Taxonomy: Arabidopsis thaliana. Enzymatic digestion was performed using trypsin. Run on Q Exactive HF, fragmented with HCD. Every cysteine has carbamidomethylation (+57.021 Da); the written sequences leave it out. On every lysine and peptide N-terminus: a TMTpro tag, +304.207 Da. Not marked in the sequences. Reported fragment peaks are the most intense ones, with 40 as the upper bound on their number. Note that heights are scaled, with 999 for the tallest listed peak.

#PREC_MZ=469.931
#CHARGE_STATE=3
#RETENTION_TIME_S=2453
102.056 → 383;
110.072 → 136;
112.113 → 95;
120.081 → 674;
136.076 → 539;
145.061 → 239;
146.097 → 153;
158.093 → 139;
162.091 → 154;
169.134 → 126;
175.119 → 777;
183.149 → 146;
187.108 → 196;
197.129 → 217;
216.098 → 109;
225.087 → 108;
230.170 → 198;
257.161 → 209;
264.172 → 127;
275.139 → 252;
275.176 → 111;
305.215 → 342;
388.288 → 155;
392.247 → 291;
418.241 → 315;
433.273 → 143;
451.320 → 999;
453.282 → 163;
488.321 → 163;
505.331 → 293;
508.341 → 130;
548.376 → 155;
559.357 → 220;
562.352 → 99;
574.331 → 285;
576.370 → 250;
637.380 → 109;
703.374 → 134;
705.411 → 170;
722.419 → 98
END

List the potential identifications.
- SIAEEGVSGVR (99%)

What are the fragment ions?
175.12 = y1, 418.24 = y4, 574.33 = y6, 703.37 = y7, 392.25 = b1, 505.33 = b2, 576.37 = b3, 705.41 = b4, 158.09 = y1-17, 257.16 = y2-17, 548.38 = a3, 102.06 = E immonium, 305.22 = intact tag

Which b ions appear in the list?
b1, b2, b3 and b4.